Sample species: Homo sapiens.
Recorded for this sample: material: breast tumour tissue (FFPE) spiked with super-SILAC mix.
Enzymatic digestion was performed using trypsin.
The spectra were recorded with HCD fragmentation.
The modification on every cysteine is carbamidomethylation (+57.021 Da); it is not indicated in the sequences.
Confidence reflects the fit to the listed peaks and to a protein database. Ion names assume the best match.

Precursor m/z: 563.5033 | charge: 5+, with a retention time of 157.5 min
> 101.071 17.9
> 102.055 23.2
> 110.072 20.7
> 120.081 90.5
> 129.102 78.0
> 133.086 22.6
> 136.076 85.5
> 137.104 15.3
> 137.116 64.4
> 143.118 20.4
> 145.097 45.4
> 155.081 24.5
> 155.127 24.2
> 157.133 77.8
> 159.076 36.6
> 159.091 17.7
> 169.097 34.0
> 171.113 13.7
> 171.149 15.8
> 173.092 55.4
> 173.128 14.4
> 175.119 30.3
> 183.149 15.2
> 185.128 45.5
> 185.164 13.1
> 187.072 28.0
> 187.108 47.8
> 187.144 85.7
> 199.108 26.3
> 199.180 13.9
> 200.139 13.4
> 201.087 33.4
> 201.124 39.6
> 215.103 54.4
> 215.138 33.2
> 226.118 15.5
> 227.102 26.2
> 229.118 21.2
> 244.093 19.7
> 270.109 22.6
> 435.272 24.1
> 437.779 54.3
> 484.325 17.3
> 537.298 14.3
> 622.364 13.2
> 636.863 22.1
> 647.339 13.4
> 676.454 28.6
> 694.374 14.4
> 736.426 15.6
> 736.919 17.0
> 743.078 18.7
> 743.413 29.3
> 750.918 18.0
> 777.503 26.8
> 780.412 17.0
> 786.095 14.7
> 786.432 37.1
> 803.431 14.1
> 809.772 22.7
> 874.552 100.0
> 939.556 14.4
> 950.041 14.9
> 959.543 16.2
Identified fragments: 102.055: immonium E | 120.081: immonium F | 136.076: immonium Y | 175.119: y1 | 187.108: a2 | 215.103: b2 | 435.272: y3 | 437.779: y7(2+) | 676.454: y5 | 743.078: y19(3+) | 743.413: y19(3+)+i | 777.503: y6 | 786.095: y20(3+) | 786.432: y20(3+)+i | 809.772: y21(3+) | 874.552: y7
Assignment: VDATAETDLAKRFDVSGYPTLKIFR 0.90
Calculated mass: 2812.4759 Da | Explained intensity: 35% | Protein's organism: Homo sapiens | Neutral mass: 2812.480 Da | Order not shown by the fragments: V1-D2, A3-T4, T7-Y18, L21-K22, I23-F24